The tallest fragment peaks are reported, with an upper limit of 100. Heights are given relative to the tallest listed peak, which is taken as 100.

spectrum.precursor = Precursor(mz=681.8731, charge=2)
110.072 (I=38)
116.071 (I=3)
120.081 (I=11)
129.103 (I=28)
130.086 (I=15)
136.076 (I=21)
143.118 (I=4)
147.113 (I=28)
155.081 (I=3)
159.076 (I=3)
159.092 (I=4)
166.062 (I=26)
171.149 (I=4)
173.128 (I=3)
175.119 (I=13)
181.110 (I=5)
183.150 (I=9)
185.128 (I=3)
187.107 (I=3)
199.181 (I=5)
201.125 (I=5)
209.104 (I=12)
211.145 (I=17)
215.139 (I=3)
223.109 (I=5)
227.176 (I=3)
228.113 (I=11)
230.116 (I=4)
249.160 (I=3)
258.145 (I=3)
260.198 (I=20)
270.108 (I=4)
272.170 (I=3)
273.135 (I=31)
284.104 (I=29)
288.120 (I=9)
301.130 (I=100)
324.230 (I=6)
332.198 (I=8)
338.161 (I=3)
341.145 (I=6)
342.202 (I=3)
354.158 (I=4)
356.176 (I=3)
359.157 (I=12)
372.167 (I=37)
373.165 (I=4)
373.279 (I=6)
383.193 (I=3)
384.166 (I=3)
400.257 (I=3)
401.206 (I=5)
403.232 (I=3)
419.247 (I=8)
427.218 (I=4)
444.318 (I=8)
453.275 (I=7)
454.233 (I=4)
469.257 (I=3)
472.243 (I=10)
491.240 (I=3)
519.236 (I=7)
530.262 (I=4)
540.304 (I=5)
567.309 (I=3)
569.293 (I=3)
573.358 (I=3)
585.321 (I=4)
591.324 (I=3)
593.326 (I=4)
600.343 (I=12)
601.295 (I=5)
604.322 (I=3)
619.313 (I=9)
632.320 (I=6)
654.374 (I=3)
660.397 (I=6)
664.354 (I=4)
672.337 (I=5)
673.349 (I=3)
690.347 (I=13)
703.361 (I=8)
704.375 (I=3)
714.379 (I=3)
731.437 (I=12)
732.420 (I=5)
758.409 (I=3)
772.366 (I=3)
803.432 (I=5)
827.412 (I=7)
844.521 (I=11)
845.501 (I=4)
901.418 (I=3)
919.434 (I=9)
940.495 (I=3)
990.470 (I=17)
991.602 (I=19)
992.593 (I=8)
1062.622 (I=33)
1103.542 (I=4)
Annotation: {"y1": 147.113, "y2": 260.198, "y3": 373.279, "y4": 444.318, "y5": 573.358, "y6": 660.397, "y7": 731.437, "y8": 844.521, "y10": 1062.622, "y11++": 600.343, "b2": 301.130, "b3": 372.167, "b4": 519.236, "b5": 632.320, "b6": 703.361, "b8": 919.434, "b9": 990.470, "b10": 1103.542, "y1-H2O": 129.103, "y1-NH3": 130.086, "b3-H2O": 354.158, "b8-H2O": 901.418, "a2": 273.135, "a4": 491.240, "a5": 604.322, "AS internal": 159.076, "HA-CO internal": 181.110, "LA internal": 185.128, "II-CO internal": 199.181, "HA internal": 209.104, "II internal": 227.176, "ASE-H2O internal": 270.108, "ASE internal": 288.120, "AFL internal": 332.198, "ASEA internal": 359.157, "LASE internal": 401.206, "HAFL internal": 469.257, "imm. H": 110.072, "imm. F": 120.081, "imm. Y": 136.076}
Peptide candidates: {"YHAFLASEAIIK": "99%"}
Mods: none; Precursor error: -2.0 ppm; Intensity explained: 61%; Bonds covered: 11 of 11; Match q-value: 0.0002; Precursor neutral mass: 1361.732 Da

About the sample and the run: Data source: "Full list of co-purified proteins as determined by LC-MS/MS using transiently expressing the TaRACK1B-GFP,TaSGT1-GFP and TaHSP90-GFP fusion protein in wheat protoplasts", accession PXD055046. The sample under study is from Triticum aestivum. Recorded for this sample: material: protoplasts; genotype: transient expression of TaSGT1-GFP; treatment: bait TaSGT1-GFP; time: 16 h after transfection; extract: immunoprecipitation eluate. Digestion: trypsin. Fragmentation technique: HCD.